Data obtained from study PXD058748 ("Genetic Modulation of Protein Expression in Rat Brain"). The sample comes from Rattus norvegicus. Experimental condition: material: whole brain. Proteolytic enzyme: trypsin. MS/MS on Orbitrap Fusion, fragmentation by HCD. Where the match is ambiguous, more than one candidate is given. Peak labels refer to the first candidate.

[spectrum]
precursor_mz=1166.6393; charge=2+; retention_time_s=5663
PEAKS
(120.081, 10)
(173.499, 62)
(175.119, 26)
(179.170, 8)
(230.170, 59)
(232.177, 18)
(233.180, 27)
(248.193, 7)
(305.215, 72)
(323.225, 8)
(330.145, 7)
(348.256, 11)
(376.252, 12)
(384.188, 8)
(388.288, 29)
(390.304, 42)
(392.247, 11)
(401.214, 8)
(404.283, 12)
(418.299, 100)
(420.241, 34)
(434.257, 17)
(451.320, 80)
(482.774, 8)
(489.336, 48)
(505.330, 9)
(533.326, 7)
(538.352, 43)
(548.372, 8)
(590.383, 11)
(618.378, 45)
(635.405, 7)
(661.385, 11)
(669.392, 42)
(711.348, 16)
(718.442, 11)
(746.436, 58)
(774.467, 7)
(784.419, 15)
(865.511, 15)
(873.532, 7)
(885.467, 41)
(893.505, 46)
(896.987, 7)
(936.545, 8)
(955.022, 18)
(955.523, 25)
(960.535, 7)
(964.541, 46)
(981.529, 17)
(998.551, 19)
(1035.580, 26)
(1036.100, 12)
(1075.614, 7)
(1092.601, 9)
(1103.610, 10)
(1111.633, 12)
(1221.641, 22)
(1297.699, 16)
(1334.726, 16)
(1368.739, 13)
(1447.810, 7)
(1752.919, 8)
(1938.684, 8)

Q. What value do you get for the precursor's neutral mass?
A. The calculation (m/z − 1.00728) × 2 returns 2331.264 Da.

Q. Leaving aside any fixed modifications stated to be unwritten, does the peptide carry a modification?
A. Yes. What should be reported: a TMTpro tag on the N-terminus and a TMTpro tag on K16.

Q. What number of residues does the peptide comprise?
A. 16 amino acid residues.

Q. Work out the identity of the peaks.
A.
451.32,y1 +K[+304.2071]
538.35,y2 +S
669.39,y3 +M
784.42,y4 +D
885.47,y5 +T
998.55,y6 +I
1111.63,y7 +I
1297.70,y9 +GE
1368.74,y10 +A
418.30,b1 +[+304.2071]-L
489.34,b2 +A
618.38,b3 +E
746.44,b4 +Q
893.51,b5 +F
964.54,b6 +A
1035.58,b7 +A
1092.60,b8 +G
1221.64,b9 +E
1334.73,b10 +I
1447.81,b11 +I
981.53,y6-NH3
390.30,a1
590.38,a3
718.44,a4
865.51,a5
936.55,a6
120.08,imm. F
305.22,tag ion

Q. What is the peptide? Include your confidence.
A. [+304.2071]-LAEQFAAGEIITDMSK[+304.2071]
Chance of being right: 99%

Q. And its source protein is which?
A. non-specific serine/threonine protein kinase (Vrk1, A0A8I5XW39), residues 19 to 34; number of other genes with the same peptide: 1.

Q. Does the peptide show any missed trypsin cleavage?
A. There are none.